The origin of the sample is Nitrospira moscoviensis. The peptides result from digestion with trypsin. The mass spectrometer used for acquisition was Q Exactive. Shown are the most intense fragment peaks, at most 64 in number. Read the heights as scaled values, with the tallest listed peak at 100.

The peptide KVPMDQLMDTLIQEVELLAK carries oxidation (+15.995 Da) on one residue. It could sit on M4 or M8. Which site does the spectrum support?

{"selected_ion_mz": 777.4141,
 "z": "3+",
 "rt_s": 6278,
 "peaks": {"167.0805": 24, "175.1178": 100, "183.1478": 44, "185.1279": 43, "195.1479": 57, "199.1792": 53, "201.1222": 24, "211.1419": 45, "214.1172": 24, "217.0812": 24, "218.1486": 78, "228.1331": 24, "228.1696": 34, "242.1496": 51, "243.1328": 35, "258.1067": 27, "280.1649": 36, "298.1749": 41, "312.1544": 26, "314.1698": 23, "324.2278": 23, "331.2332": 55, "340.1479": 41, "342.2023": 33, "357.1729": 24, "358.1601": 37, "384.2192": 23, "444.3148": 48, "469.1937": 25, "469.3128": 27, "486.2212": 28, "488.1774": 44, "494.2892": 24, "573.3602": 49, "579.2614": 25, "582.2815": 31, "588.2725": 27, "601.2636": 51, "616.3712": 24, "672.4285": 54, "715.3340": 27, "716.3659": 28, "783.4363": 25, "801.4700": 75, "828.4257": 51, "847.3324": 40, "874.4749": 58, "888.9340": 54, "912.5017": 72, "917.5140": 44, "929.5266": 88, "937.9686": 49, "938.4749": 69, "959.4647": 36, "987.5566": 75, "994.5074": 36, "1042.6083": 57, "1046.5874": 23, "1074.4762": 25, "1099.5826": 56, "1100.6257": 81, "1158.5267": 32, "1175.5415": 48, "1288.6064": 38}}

Placement on M4 fits b6 at 715.3340 and b7 at 828.4257; placement on M8 does not. The modified site is M4, giving KVPM[+15.9949]DQLMDTLIQEVELLAK.

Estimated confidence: 99%
Assigned peaks: y2-NH3 (201.1222), b2-NH3 (211.1419), y2 (218.1486), b2 (228.1696), y3 (331.2332), internal EVE-H2O (340.1479), internal VEL (342.2023), internal DQL (357.1729), internal EVE (358.1601), y4 (444.3148), internal PM[+15.9949]DQ (488.1774), y5 (573.3602), b10-H2O²⁺ (579.2614), b10²⁺ (588.2725), internal PM[+15.9949]DQL (601.2636), y6 (672.4285), b6 (715.3340), y7 (801.4700), b7 (828.4257), y8-NH3 (912.5017), y8 (929.5266), b8 (959.4647), y17-H2O²⁺ (994.5074), y9 (1042.6083), b9 (1074.4762), b10-NH3 (1158.5267), b10 (1175.5415), b11 (1288.6064)